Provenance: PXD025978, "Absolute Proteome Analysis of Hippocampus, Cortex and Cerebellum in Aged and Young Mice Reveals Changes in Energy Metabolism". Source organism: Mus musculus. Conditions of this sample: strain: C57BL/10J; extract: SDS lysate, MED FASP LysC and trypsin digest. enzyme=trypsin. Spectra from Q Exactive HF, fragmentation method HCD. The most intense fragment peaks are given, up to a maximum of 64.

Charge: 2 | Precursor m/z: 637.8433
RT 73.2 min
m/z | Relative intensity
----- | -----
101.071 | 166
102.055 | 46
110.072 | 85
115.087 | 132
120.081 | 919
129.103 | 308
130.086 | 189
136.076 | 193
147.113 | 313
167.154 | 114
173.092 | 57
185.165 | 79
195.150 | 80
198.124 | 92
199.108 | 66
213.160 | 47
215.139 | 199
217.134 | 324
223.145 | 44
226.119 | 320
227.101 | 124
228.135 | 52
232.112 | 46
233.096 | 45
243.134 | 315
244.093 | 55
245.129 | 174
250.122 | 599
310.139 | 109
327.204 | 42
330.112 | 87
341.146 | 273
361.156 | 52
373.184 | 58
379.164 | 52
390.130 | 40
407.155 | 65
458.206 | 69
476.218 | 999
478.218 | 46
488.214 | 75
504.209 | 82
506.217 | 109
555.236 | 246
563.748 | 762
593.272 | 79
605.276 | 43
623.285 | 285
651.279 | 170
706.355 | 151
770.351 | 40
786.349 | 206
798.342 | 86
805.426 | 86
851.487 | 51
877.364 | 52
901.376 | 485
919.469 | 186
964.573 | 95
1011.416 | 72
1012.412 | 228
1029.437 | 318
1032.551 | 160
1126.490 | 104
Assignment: IEINVLNTCQK
Conf.: leaning, 75%
Runners-up: IEINVLNTQCK, doubtful, 25%
Precursor neutral mass: 1273.672 Da
What each peak is, assuming the first:
| m/z | ion |
|---|---|
| 243.13 | b(2) |
| 147.11 | y(1) |
| 129.10 | y(1)-H2O |
| 215.14 | a(2) |
| 130.09 | y(1)-NH3 |
| 919.47 | y(8) |
| 101.07 | imm Q |
| 1032.55 | y(9) |
| 706.36 | y(6) |
| 805.43 | y(7) |
| 593.27 | y(5) |
| 361.16 | y(3)-NH3 |
| 102.06 | imm E |
Likely co-fragmented peptide: FPQDYFPECK (2+, m/z 637.28): b(2) 245.13, y(2) 250.12, b(3) 373.18, y(3) 379.16, y(4) 476.22, b(4) 488.21, y(5) 623.29, b(5) 651.28, y(6) 786.35, b(6) 798.34, y(7) 901.38, y(8) 1029.44, y(9) 1126.49